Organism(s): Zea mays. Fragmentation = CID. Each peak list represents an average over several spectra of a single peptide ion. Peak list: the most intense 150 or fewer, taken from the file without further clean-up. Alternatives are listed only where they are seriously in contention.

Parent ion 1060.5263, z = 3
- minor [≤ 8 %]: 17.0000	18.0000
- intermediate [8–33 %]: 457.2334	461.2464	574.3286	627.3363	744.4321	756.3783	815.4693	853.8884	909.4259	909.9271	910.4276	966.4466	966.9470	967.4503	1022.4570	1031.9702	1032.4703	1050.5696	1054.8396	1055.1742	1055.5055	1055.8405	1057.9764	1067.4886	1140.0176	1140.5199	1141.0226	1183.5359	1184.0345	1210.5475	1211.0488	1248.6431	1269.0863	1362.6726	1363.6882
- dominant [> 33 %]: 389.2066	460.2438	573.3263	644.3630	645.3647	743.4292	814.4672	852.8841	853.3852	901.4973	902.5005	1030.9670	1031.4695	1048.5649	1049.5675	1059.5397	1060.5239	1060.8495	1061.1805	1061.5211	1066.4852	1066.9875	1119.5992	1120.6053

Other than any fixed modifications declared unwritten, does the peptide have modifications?
No, nothing to report.

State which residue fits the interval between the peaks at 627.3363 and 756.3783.
Peak-to-peak difference 129.0420; matches glutamate (E), residue mass 129.0426.

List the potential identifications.
AISNAGLESSHVDFFEINEAFSAVALANQK - 99%

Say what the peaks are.
389.2066: y3, 457.2334: b5, 460.2438: y4, 461.2464: y4 isotope, 573.3263: y5, 574.3286: y5 isotope, 627.3363: b7, 644.3630: y6, 645.3647: y6 isotope, 743.4292: y7, 744.4321: y7 isotope, 756.3783: b8, 814.4672: y8, 815.4693: y8 isotope, 852.8841: b16^2, 853.3852: b16^2 isotope, 853.8884: b16^2 2nd isotope, 901.4973: y9, 902.5005: y9 isotope, 909.4259: b17^2, 909.9271: b17^2 isotope, 910.4276: b17^2 2nd isotope, 966.4466: b18^2, 966.9470: b18^2 isotope, 967.4503: b18^2 2nd isotope, 1022.4570: b19-NH3^2, 1030.9670: b19^2, 1031.4695: b19^2 isotope, 1031.9702: b19^2 2nd isotope, 1032.4703: b19^2 3rd isotope, 1048.5649: y10, 1049.5675: y10 isotope, 1050.5696: y10 2nd isotope, 1054.8396: p-NH3^3, 1055.1742: p-NH3^3 isotope, 1055.5055: p-NH3^3 2nd isotope, 1055.8405: p-NH3^3 3rd isotope, 1057.9764: b20-NH3^2, 1060.5239: p^3, 1060.8495: p^3 isotope, 1061.1805: p^3 2nd isotope, 1061.5211: p^3 3rd isotope, 1066.4852: b20^2, 1066.9875: b20^2 isotope, 1067.4886: b20^2 2nd isotope, 1119.5992: y11, 1120.6053: y11 isotope, 1140.0176: b21^2, 1140.5199: b21^2 isotope, 1141.0226: b21^2 2nd isotope, 1183.5359: b22^2, 1184.0345: b22^2 isotope, 1210.5475: b23-NH3^2, 1211.0488: b23-NH3^2 isotope, 1248.6431: y12, 1362.6726: y13, 1363.6882: y13 isotope

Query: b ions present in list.
b5, b7, b8, b16, b17, b18, b19, b20, b21 and b22.

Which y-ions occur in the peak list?
y3, y4, y5, y6, y7, y8, y9, y10, y11, y12 and y13.